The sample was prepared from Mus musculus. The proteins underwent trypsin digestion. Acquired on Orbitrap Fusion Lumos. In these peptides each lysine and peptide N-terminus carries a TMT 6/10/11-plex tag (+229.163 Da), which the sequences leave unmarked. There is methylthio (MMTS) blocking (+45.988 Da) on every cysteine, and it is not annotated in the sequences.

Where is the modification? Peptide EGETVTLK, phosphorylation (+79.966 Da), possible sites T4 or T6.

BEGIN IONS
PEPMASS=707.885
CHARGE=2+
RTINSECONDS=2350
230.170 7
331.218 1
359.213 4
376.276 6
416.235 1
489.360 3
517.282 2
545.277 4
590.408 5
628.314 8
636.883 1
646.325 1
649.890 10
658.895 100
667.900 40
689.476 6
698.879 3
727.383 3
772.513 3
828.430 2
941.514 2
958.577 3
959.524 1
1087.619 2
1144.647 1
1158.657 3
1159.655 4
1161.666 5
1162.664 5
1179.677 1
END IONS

Compatible with y3 at 590.408 and y4 at 689.476: T4. Not compatible: T6. The modification is assigned to T4: EGET[Phospho]VTLK.

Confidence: confident, 98%
Peaks accounted for:
658.895 → p-H3PO4(2+)
628.314 → b4-H3PO4
230.170 → cleaved tag
689.476 → y4
376.276 → y1
590.408 → y3
545.277 → b3
359.213 → b1
698.879 → p-H2O(2+)
958.577 → y7-H3PO4
727.383 → b5-H3PO4
489.360 → y2
772.513 → y5-H3PO4
828.430 → b6-H3PO4
941.514 → b7-H3PO4
517.282 → a3
331.218 → a1
416.235 → b2